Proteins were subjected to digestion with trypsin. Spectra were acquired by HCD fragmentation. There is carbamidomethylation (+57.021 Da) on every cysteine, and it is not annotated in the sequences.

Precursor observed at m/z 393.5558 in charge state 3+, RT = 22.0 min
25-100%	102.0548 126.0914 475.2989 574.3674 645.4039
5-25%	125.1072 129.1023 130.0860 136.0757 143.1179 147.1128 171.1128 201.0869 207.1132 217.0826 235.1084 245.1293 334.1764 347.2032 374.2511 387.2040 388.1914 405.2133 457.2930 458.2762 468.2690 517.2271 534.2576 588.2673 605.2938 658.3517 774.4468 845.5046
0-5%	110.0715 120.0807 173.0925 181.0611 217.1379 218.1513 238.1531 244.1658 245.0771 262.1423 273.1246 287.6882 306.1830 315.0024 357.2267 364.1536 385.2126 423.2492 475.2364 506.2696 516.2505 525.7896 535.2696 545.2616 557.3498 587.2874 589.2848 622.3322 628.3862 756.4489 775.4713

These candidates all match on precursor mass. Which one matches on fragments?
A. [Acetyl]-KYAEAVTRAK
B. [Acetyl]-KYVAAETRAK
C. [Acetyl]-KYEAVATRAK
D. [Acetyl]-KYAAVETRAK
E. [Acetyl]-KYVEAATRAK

Choice A, [Acetyl]-KYAEAVTRAK.

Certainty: firm
Peak labels:
y4 475.2989
y5 574.3674
y6 645.4039
immonium E 102.0548
b3 405.2133
a1 143.1179
b4 534.2576
immonium Y 136.0757
b1 171.1128
y1-H2O 129.1023
y1 147.1128
b5 605.2938
b5-NH3 588.2673
y7 774.4468
y4-NH3 458.2762
b4-NH3 517.2271
y1-NH3 130.0860
internal YA-CO 207.1132
internal AE 201.0869
y3 374.2511
internal YA 235.1084
b2 334.1764
y4-H2O 457.2930
b3-H2O 387.2040
b3-NH3 388.1914
internal AE-CO 173.0925
y5++ 287.6882
internal YAE 364.1536
b5-H2O 587.2874
y3-NH3 357.2267
y2 218.1513
b4-H2O 516.2505
a2 306.1830
y4++ 238.1531
y8++ 423.2492